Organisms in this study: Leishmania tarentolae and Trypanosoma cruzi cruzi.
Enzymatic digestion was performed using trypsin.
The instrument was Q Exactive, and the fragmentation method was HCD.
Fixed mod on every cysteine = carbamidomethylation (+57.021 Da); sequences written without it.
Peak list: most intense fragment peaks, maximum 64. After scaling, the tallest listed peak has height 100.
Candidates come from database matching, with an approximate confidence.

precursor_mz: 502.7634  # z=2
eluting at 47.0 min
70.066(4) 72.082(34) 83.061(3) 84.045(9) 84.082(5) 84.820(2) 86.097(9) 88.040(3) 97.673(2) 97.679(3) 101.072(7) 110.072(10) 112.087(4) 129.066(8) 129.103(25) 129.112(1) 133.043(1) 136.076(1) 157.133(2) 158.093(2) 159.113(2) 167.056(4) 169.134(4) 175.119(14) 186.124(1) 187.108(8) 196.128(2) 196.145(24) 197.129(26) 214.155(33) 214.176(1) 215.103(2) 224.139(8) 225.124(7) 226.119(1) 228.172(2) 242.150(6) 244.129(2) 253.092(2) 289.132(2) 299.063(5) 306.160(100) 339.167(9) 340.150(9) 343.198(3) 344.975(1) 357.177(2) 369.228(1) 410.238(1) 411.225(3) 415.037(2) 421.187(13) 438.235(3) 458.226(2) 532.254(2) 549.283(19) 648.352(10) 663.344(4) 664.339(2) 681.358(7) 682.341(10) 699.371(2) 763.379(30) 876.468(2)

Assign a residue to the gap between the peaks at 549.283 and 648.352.
Here the gap is 99.069, a match for valine (V) with its residue mass of 99.068.

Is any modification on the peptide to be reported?
No, none to report.

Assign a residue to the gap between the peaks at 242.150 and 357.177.
A gap of 115.027 fits aspartate (D), residue mass 115.027.

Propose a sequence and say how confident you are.
  QIDVKDMR | very high

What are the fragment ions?
y1: 175.119
y2: 306.160
y3: 421.187
y4: 549.283
y5: 648.352
y6: 763.379
y7: 876.468
b2: 242.150
b3: 357.177
b6: 699.371
y1-NH3: 158.093
y2-NH3: 289.132
y4-NH3: 532.254
b2-H2O: 224.139
b2-NH3: 225.124
b3-H2O: 339.167
b3-NH3: 340.150
b4-H2O: 438.235
b6-H2O: 681.358
b6-NH3: 682.341
a1: 101.072
a2: 214.155
int. DV-CO: 187.108
int. DV: 215.103
int. VK: 228.172
int. KD: 244.129
int. DVK: 343.198
int. DVKD: 458.226
V immonium: 72.082
Q-NH3 immonium: 84.045
K-NH3 immonium: 84.082
L/I immonium: 86.097
D immonium: 88.040
R-NH3 immonium: 112.087
R immonium: 129.112

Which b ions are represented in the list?
b2, b3 and b6.

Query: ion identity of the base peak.
m/z 306.160 is labelled y2, which refers to the last 2 residues (MR), charge 1+.

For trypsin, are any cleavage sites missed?
n = 1; after K5.